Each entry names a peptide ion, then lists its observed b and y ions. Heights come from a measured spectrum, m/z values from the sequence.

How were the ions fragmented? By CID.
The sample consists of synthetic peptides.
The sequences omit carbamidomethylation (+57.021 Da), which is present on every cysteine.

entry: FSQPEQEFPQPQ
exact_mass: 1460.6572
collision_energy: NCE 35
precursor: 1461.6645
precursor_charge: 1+
peak_list:
  469.241: 15  # y4
  616.309: 25  # y5
  717.320: 3  # b6
  745.352: 4  # y6
  846.363: 9  # b7
  873.410: 4  # y7
  993.431: 84  # b8
  1090.484: 5  # b9
  1099.505: 52  # y9
  1218.543: 100  # b10
  1227.564: 8  # y10
  1315.595: 7  # b11

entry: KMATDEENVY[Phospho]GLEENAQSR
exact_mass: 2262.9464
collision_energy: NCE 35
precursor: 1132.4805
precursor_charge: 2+
peak_list:
  390.210: 4  # y3
  432.228: 2  # b4
  461.247: 9  # y4
  547.254: 29  # b5
  575.290: 28  # y5
  659.755: 4  # b11++
  676.297: 9  # b6
  704.332: 42  # y6
  730.314: 1  # y12++
  805.340: 23  # b7
  833.375: 48  # y7
  845.339: 1  # b14++
  859.357: 1  # y14++
  902.361: 5  # b15++
  919.383: 15  # b8
  946.459: 21  # y8
  967.394: 1  # y16++
  1001.909: 16  # b17++
  1002.913: 11  # y17++
  1003.480: 100  # y9
  1018.451: 47  # b9
  1045.425: 2  # b18++
  1068.433: 26  # y18++
  1246.510: 100  # y10
  1261.481: 34  # b10
  1318.502: 7  # b11
  1345.578: 30  # y11
  1431.586: 21  # b12
  1459.621: 48  # y12
  1560.629: 21  # b13
  1588.664: 10  # y13
  1689.671: 16  # b14
  1717.707: 21  # y14
  1803.714: 8  # b15
  1832.733: 11  # y15
  1874.751: 5  # b16
  1933.781: 11  # y16

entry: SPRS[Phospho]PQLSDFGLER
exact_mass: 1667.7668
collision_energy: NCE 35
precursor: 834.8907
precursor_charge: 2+
peak_list:
  341.193: 4  # b3
  412.201: 2  # y7++
  417.246: 1  # y3
  468.743: 1  # y8++
  474.267: 5  # y4
  508.192: 7  # b4
  605.244: 2  # b5
  621.336: 100  # y5
  626.772: 3  # b11++
  664.798: 4  # y11++
  733.303: 19  # b6
  736.362: 9  # y6
  742.848: 79  # y12++
  747.835: 4  # b13++
  791.375: 9  # y13++
  823.394: 15  # y7
  846.387: 5  # b7
  933.419: 6  # b8
  936.479: 9  # y8
  1048.446: 41  # b9
  1064.537: 2  # y9
  1161.590: 54  # y10
  1195.514: 2  # b10
  1328.588: 20  # y11
  1365.620: 1  # b12
  1494.662: 3  # b13

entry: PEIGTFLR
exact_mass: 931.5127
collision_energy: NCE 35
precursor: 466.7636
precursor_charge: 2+
peak_list:
  175.119: 2  # y1
  227.103: 50  # b2
  288.203: 2  # y2
  340.187: 14  # b3
  397.208: 2  # b4
  435.271: 5  # y3
  536.319: 8  # y4
  593.341: 57  # y5
  706.425: 100  # y6
  835.467: 15  # y7

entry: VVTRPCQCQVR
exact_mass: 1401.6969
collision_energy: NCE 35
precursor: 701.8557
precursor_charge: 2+
peak_list:
  274.187: 2  # y2
  300.192: 2  # b3
  357.192: 2  # b6++
  402.246: 3  # y3
  421.221: 3  # b7++
  425.687: 2  # y6++
  456.293: 17  # b4
  474.213: 13  # y7++
  501.236: 5  # b8++
  552.263: 4  # y8++
  553.346: 1  # b5
  562.277: 7  # y4
  565.266: 10  # b9++
  602.787: 5  # y9++
  614.800: 7  # b10++
  652.322: 4  # y10++
  690.335: 8  # y5
  713.376: 4  # b6
  841.435: 6  # b7
  850.366: 3  # y6
  947.419: 100  # y7
  1001.466: 8  # b8
  1129.524: 15  # b9
  1228.593: 23  # b10

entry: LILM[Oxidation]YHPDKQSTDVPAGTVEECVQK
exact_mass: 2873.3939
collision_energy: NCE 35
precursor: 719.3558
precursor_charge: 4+
peak_list:
  227.175: 3  # b2
  275.171: 3  # y2
  332.160: 2  # y5++
  340.259: 3  # b3
  374.240: 4  # y3
  376.535: 1  # b9+++
  396.681: 2  # y6++
  442.739: 2  # b7++
  446.216: 8  # y7++
  448.232: 2  # b11+++
  481.915: 2  # b12+++
  496.740: 2  # y8++
  500.252: 2  # b8++
  525.250: 6  # y9++
  534.270: 19  # y4
  553.280: 10  # b14+++
  560.769: 21  # y10++
  564.299: 2  # b9++
  585.631: 9  # b15+++
  609.295: 20  # y11++
  625.975: 3  # y17+++
  628.329: 16  # b10++
  650.358: 9  # b5
  658.829: 21  # y12++
  662.000: 29  # b18+++
  663.313: 47  # y5
  664.318: 12  # y18+++
  671.845: 8  # b11++
  696.669: 10  # y19+++
  738.037: 12  # b20+++
  742.355: 3  # y20+++
  766.867: 7  # y14++
  779.882: 6  # b13++
  781.051: 20  # b21+++
  787.417: 4  # b6
  792.356: 100  # y6
  796.709: 8  # y21+++
  829.416: 53  # b14++
  834.394: 12  # b22+++
  845.721: 3  # y22+++
  867.417: 11  # b23+++
  874.412: 6  # y16++
  877.943: 27  # b15++
  883.416: 21  # y23+++
  884.470: 4  # b7
  891.424: 14  # y7
  910.103: 39  # b24+++
  913.461: 14  # b16++
  938.459: 6  # y17++
  941.972: 4  # b17++
  992.472: 56  # y8
  995.973: 3  # y18++
  999.497: 4  # b8
  1042.030: 20  # b19++
  1044.499: 2  # y19++
  1049.493: 6  # y9
  1106.551: 7  # b20++
  1120.530: 3  # y10
  1171.073: 3  # b21++
  1194.560: 2  # y21++
  1268.078: 2  # y22++

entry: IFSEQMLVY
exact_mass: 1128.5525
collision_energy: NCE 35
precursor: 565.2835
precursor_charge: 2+
peak_list:
  182.081: 40  # y1
  261.160: 7  # b2
  281.150: 8  # y2
  348.192: 2  # b3
  394.234: 4  # y3
  477.234: 3  # b4
  525.274: 8  # y4
  605.293: 5  # b5
  653.333: 2  # y5
  736.333: 8  # b6
  849.417: 18  # b7
  869.407: 15  # y7
  948.486: 100  # b8
  1016.476: 2  # y8

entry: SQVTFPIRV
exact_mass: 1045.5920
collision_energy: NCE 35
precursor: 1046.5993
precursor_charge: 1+
peak_list:
  315.166: 2  # b3
  387.271: 2  # y3
  416.214: 4  # b4
  484.324: 33  # y4
  563.282: 10  # b5
  631.393: 34  # y5
  660.335: 2  # b6
  732.440: 14  # y6
  773.419: 3  # b7
  831.509: 16  # y7
  929.520: 100  # b8
  959.567: 4  # y8

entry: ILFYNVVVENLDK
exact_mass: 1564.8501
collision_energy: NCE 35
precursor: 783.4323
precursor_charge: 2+
peak_list:
  227.175: 4  # b2
  262.140: 7  # y2
  374.244: 11  # b3
  375.224: 8  # y3
  408.727: 2  # y7++
  489.267: 30  # y4
  537.307: 6  # b4
  618.309: 61  # y5
  651.350: 11  # b5
  670.348: 37  # y11++
  717.378: 66  # y6
  726.890: 9  # y12++
  750.419: 37  # b6
  816.446: 100  # y7
  849.487: 29  # b7
  915.515: 27  # y8
  948.555: 27  # b8
  1029.557: 40  # y9
  1077.598: 18  # b9
  1191.641: 7  # b10
  1192.621: 38  # y10
  1304.725: 16  # b11
  1339.689: 55  # y11
  1419.752: 7  # b12
  1452.773: 2  # y12

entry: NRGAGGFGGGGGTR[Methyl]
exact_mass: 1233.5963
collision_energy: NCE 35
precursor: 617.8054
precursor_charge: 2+
peak_list:
  189.135: 13  # y1
  271.151: 23  # b2
  288.148: 2  # y7++
  290.182: 1  # y2
  328.173: 3  # b3
  330.664: 3  # b7++
  347.204: 9  # y3
  359.175: 3  # b8++
  387.686: 3  # b9++
  390.193: 2  # y9++
  399.210: 6  # b4
  404.225: 5  # y4
  418.704: 17  # y10++
  444.707: 5  # b11++
  454.223: 4  # y11++
  456.231: 7  # b5
  461.247: 9  # y5
  473.218: 7  # b12++
  482.733: 44  # y12++
  513.253: 13  # b6
  518.268: 18  # y6
  523.742: 11  # b13++
  560.784: 40  # y13++
  575.290: 59  # y7
  660.321: 14  # b7
  717.343: 10  # b8
  722.358: 17  # y8
  774.364: 13  # b9
  779.379: 24  # y9
  831.386: 13  # b10
  836.401: 45  # y10
  888.407: 12  # b11
  907.438: 17  # y11
  945.429: 15  # b12
  964.460: 100  # y12
  1046.476: 35  # b13

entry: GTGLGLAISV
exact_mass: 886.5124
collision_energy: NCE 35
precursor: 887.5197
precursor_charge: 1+
peak_list:
  499.287: 7  # b6
  559.345: 7  # y6
  570.325: 18  # b7
  672.429: 4  # y7
  683.409: 100  # b8
  729.451: 18  # y8
  770.441: 43  # b9

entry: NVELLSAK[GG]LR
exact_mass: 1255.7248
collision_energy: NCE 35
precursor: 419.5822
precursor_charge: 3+
peak_list:
  175.119: 3  # y1
  214.119: 13  # b2
  265.674: 2  # y3++
  288.203: 5  # y2
  301.193: 4  # y4++
  343.161: 2  # b3
  344.709: 9  # y5++
  401.251: 8  # y6++
  456.245: 3  # b4
  457.793: 6  # y7++
  485.272: 1  # b8++
  522.314: 100  # y8++
  530.341: 4  # y3
  569.329: 3  # b5
  571.848: 9  # y9++
  601.378: 3  # y4
  688.410: 4  # y5
  801.494: 1  # y6

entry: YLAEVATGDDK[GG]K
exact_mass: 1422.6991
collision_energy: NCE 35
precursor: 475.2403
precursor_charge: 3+
peak_list:
  147.113: 1  # y1
  195.129: 8  # y2++
  252.642: 2  # y3++
  277.155: 32  # b2
  310.156: 2  # y4++
  338.667: 9  # y5++
  348.192: 5  # b3
  389.251: 38  # y2
  424.709: 8  # y7++
  504.278: 5  # y3
  538.765: 9  # y9++
  574.283: 100  # y10++
  576.303: 9  # b5
  619.305: 9  # y4
  630.825: 16  # y11++
  639.304: 2  # b11++
  647.340: 17  # b6
  676.326: 17  # y5
  748.388: 2  # b7
  777.374: 10  # y6
  848.411: 3  # y7
  947.479: 1  # y8
  1035.463: 4  # b10

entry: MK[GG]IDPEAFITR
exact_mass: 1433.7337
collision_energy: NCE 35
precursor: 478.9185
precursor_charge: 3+
peak_list:
  175.119: 3  # y1
  268.663: 15  # y4++
  276.167: 18  # y2
  301.652: 1  # b4++
  304.182: 14  # y5++
  350.178: 3  # b5++
  374.186: 4  # b2
  389.251: 47  # y3
  414.700: 40  # b6++
  417.229: 18  # y7++
  450.218: 100  # b7++
  487.270: 2  # b3
  523.752: 32  # b8++
  531.285: 2  # y9++
  536.319: 49  # y4
  580.294: 20  # b9++
  602.297: 13  # b4
  607.356: 27  # y5
  630.818: 5  # b10++
  652.354: 1  # y10++
  699.349: 2  # b5
  828.392: 14  # b6
  899.429: 10  # b7
  1046.498: 1  # b8